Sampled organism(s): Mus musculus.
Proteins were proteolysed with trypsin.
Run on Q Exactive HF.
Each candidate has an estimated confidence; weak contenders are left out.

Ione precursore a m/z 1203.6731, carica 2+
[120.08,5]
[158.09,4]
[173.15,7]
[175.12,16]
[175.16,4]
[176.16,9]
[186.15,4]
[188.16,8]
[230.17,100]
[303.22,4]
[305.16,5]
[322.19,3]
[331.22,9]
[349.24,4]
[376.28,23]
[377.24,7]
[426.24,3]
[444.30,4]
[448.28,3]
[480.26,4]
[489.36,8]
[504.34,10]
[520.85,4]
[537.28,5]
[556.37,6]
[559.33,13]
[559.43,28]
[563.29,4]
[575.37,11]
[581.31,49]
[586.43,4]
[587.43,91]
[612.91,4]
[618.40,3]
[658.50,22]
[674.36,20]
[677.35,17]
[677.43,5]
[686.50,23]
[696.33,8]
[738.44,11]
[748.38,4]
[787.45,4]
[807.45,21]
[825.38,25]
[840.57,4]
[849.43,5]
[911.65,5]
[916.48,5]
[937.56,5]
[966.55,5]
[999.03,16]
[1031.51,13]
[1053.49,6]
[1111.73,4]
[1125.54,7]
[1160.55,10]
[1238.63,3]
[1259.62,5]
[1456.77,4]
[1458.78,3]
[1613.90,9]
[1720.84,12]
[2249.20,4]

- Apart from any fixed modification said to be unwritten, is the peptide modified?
  Yes. Modification list: a TMT 6/10/11-plex tag on the N-terminus and a TMT 6/10/11-plex tag on K1.

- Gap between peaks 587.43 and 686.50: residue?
  gap=99.07; residue=valine (V); residue mass=99.07

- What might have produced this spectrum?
  [+229.1629]-K[+229.1629]VPGVTAIELDEDTGTFR
P(correct): 99%

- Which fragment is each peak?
  imm F at 120.08, y1-NH3+ at 158.09, y1+ at 175.12, intact tag at 230.17, y2-NH3+ at 305.16, y2+ at 322.19, int PGVTA at 426.24, y4+ at 480.26, a1+ at 559.43, y5-H2O+ at 563.29, y5+ at 581.31, b1+ at 587.43, a2+ at 658.50, b9++ at 677.43, b2+ at 686.50, y6+ at 696.33, y7+ at 825.38, b4+ at 840.57, y9+ at 1053.49, b7+ at 1111.73, y16+ at 1720.84

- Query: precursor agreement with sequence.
  Theoretical m/z 1203.6677; mass error +4.5 ppm.